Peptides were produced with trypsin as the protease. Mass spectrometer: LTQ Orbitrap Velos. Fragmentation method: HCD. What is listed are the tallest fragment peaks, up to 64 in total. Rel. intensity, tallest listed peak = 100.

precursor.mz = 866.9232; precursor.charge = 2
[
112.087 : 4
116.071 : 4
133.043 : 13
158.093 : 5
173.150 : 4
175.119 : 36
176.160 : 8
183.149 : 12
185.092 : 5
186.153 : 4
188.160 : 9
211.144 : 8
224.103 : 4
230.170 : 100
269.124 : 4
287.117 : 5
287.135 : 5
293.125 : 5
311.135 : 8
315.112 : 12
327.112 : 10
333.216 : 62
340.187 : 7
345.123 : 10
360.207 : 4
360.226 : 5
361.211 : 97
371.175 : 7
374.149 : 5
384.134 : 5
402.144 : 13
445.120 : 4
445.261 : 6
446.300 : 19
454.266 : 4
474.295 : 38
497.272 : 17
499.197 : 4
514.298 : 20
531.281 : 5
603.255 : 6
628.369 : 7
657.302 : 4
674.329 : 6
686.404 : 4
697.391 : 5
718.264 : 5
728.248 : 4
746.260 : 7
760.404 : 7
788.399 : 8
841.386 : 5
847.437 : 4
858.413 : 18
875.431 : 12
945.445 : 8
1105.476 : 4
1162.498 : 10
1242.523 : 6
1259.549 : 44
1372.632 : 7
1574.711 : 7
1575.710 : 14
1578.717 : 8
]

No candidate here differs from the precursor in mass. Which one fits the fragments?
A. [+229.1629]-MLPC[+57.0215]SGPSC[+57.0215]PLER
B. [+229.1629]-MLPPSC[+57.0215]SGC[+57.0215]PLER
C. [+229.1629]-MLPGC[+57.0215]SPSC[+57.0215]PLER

Which one? C, [+229.1629]-MLPGC[+57.0215]SPSC[+57.0215]PLER. Match counts for b and y ions: 10 for A, 8 for B and 14 for C.

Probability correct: 0.99
Fragment matches: 230.17 intact tag, 361.21 b1, 333.22 a1, 1259.55 y11, 474.30 b2, 175.12 y1, 514.30 y4, 446.30 a2, 858.41 y7, 497.27 y4-NH3, 133.04 imm(C(cam)), 402.14 int PGC[+57.0215]S, 315.11 int PGC[+57.0215], 183.15 int LP-CO, 875.43 b6, 327.11 int C[+57.0215]SP-H2O, 345.12 int C[+57.0215]SP, 1162.50 y10, 945.45 y8, 211.14 int LP, 788.40 b5, 760.40 a5, 340.19 int PLE, 1372.63 y12, 371.18 int C[+57.0215]PL, 628.37 b4, 674.33 y5, 1242.52 y11-NH3, 185.09 int SP, 287.14 y2-NH3, 841.39 y7-NH3, 158.09 y1-NH3, 112.09 imm(R-NH3), 847.44 a6, 499.20 int PGC[+57.0215]SP, 1105.48 y9, 657.30 y5-NH3